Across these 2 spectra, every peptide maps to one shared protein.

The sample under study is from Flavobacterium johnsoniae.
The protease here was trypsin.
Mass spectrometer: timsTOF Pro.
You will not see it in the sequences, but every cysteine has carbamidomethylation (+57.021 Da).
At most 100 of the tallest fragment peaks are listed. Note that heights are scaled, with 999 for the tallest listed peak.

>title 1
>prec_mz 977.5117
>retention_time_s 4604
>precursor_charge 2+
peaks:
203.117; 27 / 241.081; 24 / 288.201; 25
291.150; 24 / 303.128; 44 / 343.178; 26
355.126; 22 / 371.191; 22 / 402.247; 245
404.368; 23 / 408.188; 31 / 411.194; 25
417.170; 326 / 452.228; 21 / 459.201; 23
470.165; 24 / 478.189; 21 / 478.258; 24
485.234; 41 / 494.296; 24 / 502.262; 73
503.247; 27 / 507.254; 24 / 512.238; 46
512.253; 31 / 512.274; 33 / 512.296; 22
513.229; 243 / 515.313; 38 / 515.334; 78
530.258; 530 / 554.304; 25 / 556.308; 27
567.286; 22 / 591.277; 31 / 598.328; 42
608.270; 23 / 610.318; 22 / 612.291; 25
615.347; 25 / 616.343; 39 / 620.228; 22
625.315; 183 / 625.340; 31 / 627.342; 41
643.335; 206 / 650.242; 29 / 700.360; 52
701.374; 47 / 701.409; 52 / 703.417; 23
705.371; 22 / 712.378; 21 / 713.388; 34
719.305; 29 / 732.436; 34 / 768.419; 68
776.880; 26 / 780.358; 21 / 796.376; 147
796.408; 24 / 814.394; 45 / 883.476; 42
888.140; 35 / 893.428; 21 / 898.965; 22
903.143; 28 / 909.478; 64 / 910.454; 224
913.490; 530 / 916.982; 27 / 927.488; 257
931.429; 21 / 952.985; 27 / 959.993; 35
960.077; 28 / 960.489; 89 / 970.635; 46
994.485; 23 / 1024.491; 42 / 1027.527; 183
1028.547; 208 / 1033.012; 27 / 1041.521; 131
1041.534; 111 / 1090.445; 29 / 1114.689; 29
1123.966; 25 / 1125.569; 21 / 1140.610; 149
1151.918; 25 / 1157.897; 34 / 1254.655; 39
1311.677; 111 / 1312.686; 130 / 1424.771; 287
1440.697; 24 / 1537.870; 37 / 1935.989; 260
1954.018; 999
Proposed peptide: STNNIIGNINPDWIGGIR
Reliability: very high, 99%
Not ruled out: none
Fragment ions:
m/z 288.20: y2+
m/z 303.13: b3+
m/z 402.25: y4+
m/z 417.17: b4+
m/z 502.26: a5+
m/z 512.25: b5-H2O+
m/z 513.23: b5-NH3+
m/z 515.33: y5+
m/z 530.26: b5+
m/z 615.35: a6+
m/z 625.34: b6-H2O+
m/z 643.34: b6+
m/z 700.36: b7+
m/z 701.41: y6+
m/z 796.41: b8-H2O+
m/z 814.39: b8+
m/z 883.48: y16++
m/z 909.48: b9-H2O+
m/z 910.45: b9-NH3+
m/z 913.49: y8+
m/z 927.49: b9+
m/z 1024.49: b10-NH3+
m/z 1027.53: y9+
m/z 1041.53: b10+
m/z 1140.61: y10+
m/z 1254.66: y11+
m/z 1311.68: y12+
m/z 1312.69: y12+ iso1
m/z 1424.77: y13+
m/z 1537.87: y14+
m/z 1954.02: precursor+

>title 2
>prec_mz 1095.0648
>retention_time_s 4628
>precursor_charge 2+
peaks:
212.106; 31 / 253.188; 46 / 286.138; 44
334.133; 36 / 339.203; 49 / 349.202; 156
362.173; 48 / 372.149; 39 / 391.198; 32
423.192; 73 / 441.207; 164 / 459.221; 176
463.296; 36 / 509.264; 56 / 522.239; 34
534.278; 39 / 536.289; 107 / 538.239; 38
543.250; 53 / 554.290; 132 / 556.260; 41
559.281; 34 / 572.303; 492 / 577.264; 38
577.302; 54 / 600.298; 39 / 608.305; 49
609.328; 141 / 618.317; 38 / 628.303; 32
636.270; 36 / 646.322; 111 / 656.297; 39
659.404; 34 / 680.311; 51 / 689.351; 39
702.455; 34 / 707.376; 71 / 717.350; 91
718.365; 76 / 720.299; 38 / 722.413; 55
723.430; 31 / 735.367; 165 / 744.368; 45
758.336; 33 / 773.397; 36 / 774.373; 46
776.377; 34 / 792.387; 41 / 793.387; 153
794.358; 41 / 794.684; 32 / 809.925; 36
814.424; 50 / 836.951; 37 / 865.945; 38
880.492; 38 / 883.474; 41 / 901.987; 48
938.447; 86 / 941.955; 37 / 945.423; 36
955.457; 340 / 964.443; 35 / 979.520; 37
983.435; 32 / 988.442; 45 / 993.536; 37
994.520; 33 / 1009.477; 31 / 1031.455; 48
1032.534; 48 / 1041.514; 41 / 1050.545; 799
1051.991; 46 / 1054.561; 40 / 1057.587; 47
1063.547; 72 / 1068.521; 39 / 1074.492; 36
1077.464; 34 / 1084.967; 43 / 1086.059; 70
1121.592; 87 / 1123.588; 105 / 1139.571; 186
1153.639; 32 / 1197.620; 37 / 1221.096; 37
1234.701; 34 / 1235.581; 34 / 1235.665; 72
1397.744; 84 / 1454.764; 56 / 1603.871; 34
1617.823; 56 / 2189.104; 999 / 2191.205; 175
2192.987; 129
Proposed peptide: GATASALYGYLAGN(+0.98)GVLM(+15.99)ITTK
Reliability: high, 95%
Not ruled out: none
Fragment ions:
m/z 212.11: b3-H2O+
m/z 349.20: y3+
m/z 362.17: internal M(+15.99)IT
m/z 441.21: b6-H2O+
m/z 459.22: b6+
m/z 554.29: b7-H2O+
m/z 572.30: b7+
m/z 609.33: y5+
m/z 707.38: a8+
m/z 717.35: b8-H2O+
m/z 722.41: y6+
m/z 735.37: b8+
m/z 774.37: b9-H2O+
m/z 792.39: b9+
m/z 865.95: y16++
m/z 955.46: b10+
m/z 993.54: y9+
m/z 1032.53: y10-H2O+
m/z 1050.55: y10+
m/z 1057.59: y11-CH4SO+
m/z 1068.52: b11+
m/z 1086.06: precursor-H2O++
m/z 1121.59: y11+
m/z 1139.57: b12+
m/z 1397.74: y13+
m/z 1454.76: y14+
m/z 1617.82: y15+
m/z 2189.10: precursor+

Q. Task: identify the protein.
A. SusC-like TonB-dependent receptor (Fjoh_0403, A5FMY7).

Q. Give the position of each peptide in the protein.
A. GATASALYGYLAGNGVLMITTK (230-251), STNNIIGNINPDWIGGIR (887-904).

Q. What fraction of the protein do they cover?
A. 40 of 1083 residues; coverage 4%.